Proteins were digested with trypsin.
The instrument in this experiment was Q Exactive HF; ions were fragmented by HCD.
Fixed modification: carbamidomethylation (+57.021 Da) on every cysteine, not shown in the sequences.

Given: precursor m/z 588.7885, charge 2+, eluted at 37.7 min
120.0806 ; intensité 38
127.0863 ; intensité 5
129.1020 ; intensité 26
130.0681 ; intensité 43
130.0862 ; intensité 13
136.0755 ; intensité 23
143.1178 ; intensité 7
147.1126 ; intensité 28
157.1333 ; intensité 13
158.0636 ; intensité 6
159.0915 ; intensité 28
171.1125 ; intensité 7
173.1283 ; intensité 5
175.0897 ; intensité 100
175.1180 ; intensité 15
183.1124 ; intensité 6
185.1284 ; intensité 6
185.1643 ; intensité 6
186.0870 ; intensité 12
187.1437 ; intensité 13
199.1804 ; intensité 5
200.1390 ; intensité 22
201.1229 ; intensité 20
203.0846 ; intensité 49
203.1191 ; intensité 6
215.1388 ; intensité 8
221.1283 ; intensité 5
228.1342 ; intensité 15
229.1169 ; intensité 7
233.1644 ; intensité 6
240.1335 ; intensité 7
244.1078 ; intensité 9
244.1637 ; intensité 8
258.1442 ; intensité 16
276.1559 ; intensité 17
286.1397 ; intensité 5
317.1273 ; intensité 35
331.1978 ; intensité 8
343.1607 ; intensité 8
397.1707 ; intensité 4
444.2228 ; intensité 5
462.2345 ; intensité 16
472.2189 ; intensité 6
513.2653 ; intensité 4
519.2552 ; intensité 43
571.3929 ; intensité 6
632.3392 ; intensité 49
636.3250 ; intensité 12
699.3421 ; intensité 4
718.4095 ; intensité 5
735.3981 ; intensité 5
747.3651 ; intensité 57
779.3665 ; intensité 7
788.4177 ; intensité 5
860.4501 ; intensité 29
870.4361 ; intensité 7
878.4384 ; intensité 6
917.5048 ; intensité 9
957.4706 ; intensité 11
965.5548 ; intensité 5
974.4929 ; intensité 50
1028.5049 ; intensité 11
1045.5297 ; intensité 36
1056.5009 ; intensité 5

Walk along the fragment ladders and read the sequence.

Neutral mass 1175.562 Da (precursor m/z 588.7885, 2+).

The y ladder begins at 19.018 (water plus a proton) and is read from the C-terminus:
y1 147.1126: +128.0948 = K
y2 276.1559: +129.0433 = E
y3 462.2345: +186.0786 = W
y4 519.2552: +57.0207 = G
y5 632.3392: +113.0840 = L/I
y6 747.3651: +115.0259 = D
y7 860.4501: +113.0850 = L/I
y8 974.4929: +114.0428 = N
y9 1045.5297: +71.0368 = A
The gap from the last y ion to the whole peptide (MH+) is 131.04, which corresponds to M

b ions: N-terminus first, starting mass one proton (1.007):
b2 203.0846: +202.0773 = a gap, perhaps A + M, or D + S, or T + T
b3 317.1273: +114.0427 = N

The peptide matched here is MANLDLGWEK; its mass is calculated as 1175.564 Da. Caveat: nothing in these steps tells L from I.

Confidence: secure
Peak identities: 129.1020 (y1-H2O), 130.0862 (y1-NH3), 143.1178 (int(LG-CO)), 147.1126 (y1), 159.0915 (immonium W), 171.1125 (int(LG)), 175.0897 (a2), 186.0870 (int(AN)), 200.1390 (int(NL-CO)), 201.1229 (int(LD-CO)), 203.0846 (b2), 228.1342 (int(NL)), 229.1169 (int(LD)), 244.1078 (int(GW)), 258.1442 (y2-H2O), 276.1559 (y2), 286.1397 (int(DLG)), 317.1273 (b3), 343.1607 (int(NLD)), 444.2228 (y3-H2O), 462.2345 (y3), 472.2189 (int(DLGW)), 519.2552 (y4), 632.3392 (y5), 747.3651 (y6), 860.4501 (y7), 957.4706 (y8-NH3), 974.4929 (y8), 1028.5049 (y9-NH3), 1045.5297 (y9)